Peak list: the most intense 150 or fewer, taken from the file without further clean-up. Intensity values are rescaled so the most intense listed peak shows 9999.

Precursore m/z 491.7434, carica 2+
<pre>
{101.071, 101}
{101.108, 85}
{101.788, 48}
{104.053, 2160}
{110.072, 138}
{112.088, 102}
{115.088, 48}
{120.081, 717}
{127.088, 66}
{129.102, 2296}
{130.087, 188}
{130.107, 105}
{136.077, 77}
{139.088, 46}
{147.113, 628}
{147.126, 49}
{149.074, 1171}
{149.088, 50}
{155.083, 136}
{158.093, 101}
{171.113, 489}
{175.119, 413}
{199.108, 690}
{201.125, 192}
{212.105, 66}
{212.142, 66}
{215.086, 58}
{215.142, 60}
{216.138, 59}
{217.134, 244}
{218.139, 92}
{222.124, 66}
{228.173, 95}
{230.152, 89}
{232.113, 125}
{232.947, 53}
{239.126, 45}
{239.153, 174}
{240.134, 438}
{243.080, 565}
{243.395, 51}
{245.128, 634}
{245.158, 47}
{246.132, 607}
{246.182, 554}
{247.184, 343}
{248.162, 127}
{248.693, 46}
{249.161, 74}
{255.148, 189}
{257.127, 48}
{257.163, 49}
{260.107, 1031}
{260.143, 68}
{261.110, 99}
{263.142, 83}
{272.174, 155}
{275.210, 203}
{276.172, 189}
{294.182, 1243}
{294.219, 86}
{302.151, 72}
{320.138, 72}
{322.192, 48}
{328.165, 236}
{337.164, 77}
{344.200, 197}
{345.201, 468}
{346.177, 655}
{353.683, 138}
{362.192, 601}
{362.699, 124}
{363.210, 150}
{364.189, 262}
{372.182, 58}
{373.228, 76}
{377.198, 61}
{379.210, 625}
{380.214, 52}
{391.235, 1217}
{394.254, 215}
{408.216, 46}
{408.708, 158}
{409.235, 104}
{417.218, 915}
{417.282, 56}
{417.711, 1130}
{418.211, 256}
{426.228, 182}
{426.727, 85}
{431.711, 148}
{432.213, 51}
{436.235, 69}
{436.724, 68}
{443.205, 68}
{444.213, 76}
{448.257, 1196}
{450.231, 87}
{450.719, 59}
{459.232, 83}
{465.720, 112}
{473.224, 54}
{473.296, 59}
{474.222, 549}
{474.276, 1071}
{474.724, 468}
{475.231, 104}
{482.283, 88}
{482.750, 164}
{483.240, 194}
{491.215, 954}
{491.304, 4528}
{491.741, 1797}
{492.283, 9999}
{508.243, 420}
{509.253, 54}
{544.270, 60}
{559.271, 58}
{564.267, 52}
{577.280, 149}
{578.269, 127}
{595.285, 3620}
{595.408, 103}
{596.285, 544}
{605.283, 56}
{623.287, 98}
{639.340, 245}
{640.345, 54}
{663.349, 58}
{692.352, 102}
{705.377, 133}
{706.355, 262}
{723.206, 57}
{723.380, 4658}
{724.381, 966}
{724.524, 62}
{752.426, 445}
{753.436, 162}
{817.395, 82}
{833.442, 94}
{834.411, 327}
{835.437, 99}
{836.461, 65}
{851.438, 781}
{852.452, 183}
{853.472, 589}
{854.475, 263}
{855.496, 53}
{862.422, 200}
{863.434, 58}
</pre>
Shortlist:
1. MQKSEGFR [very strong, 99%]
Modifications: none | Calculated mass: 981.4702 Da | Share of listed intensity explained: 36% | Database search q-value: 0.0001 | Precursor neutral mass: 981.472 Da | Residues the ladder does not order: none
Peaks accounted for:
y6+ 723.380
y5+ 595.285
Imm-M 104.053
p++ 491.741
y7-NH3++ 417.711
b2+ 260.107
y6+ 13C 724.381
y7-H2O++ 417.218
y7+ 851.438
Imm-F 120.081
y3+ 379.210
y6++ 362.192
b2-NH3+ 243.080
y5+ 13C 596.285
y1+ 175.119
y7-NH3+ 834.411
y6-NH3+ 706.355
y7-NH3++ 13C 418.211
y7++ 426.228
y5-H2O+ 577.280
y6-NH3++ 353.683
y6-H2O+ 705.377
a2+ 232.113
b4+ 475.231
Imm-R-NH3 112.088
Imm-Q 101.071
y1-NH3+ 158.093
b2+ 13C 261.110
Imm-K 101.108
y7++ 13C 426.727
y3+ 13C 380.214
int QK 257.163
y2+ 322.192

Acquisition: Species listed for the study: Nitratidesulfovibrio vulgaris str. Hildenborough and Methanococcus maripaludis S2. Sample conditions: treatment: monoculture; material: whole cells; medium: CCMA medium, anaerobic, 37 °C; time: stationary phase. Proteolysis was carried out with trypsin. Spectra were recorded on Orbitrap Exploris 480 using HCD fragmentation.